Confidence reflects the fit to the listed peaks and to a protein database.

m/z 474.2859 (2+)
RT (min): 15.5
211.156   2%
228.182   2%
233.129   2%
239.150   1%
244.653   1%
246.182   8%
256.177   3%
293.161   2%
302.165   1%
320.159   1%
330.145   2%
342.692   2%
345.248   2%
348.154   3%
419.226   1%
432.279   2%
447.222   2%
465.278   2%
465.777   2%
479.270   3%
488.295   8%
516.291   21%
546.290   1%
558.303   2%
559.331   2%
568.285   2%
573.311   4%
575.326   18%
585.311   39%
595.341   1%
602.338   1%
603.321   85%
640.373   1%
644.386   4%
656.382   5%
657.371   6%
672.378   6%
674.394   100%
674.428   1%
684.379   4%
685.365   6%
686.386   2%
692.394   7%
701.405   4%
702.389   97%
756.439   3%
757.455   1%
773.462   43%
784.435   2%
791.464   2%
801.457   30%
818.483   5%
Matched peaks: 246.182 y(2), 345.248 y(3), 432.279 y(4), 595.341 y(5), 692.394 y(6), 791.464 y(7), 256.177 b(2), 516.291 b(4), 603.321 b(5), 302.165 b(5)^2, 702.389 b(6), 801.457 b(7), 239.150 b(2)-NH3, 585.311 b(5)-H2O, 293.161 b(5)-H2O^2, 684.379 b(6)-H2O, 685.365 b(6)-NH3, 342.692 b(6)-H2O^2, 784.435 b(7)-NH3, 228.182 a(2), 488.295 a(4), 575.326 a(5), 674.394 a(6), 773.462 a(7), 465.278 p-H2O^2, 330.145 int. PYS-H2O, 348.154 int. PYS, 447.222 int. VPYS, 546.290 int. PYSVV
Proposed peptide: RVPYSVVK
Certainty: almost certain
PTMs: none
Precursor mass error: -2.9 ppm
Backbone bonds with an ion: 7 of 7
Neutral mass: 946.557 Da
Order not fixed by the main ion series: none

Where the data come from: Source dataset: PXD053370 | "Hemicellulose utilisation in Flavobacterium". Derived from Flavobacterium sp. F52. Sample conditions: material: whole cells; medium: minimal A medium with glucose. Cleavage enzyme: trypsin. Mass spectrometer: Orbitrap Fusion.